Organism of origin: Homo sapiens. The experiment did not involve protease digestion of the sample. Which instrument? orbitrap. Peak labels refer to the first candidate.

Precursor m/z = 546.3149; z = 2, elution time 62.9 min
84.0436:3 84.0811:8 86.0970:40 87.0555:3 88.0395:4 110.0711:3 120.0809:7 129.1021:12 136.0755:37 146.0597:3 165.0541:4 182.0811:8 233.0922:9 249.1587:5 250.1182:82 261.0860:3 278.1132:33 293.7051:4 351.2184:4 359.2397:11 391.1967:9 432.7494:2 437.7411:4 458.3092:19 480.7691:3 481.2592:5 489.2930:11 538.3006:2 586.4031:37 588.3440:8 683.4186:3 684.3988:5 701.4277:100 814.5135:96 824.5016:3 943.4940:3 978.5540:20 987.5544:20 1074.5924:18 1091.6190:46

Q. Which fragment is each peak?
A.
imm. K-NH3 84.0811
imm. L/I 86.0970
a_1+ 87.0555
imm. D 88.0395
imm. Y 136.0755
a_2+ 250.1182
b_2-NH3+ 261.0860
b_2+ 278.1132
y_5++ 293.7051
y_6++ 351.2184
y_3+ 359.2397
b_3+ 391.1967
y_4+ 458.3092
b_8++ 480.7691
y_8++ 489.2930
y_5+ 586.4031
y_6-H2O+ 683.4186
y_6-NH3+ 684.3988
y_6+ 701.4277
y_7+ 814.5135
b_8-NH3+ 943.4940
precursor+ 1091.6190

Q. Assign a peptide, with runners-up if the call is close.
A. NYLDKVRAL (0.99)

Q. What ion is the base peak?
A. m/z 701.4277: y_6+, the last 6 residues (DKVRAL), charge 1+.

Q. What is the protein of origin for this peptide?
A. Keratin, type I cytoskeletal 24 (KRT24, Q2M2I5), residues 153 to 161.

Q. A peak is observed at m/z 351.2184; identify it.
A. Peak at m/z 351.2184, assigned y_6++: the last 6 residues (DKVRAL), charge 2+.

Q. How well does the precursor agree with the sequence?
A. From the calculated m/z, 546.3140, an error of +1.6 ppm follows.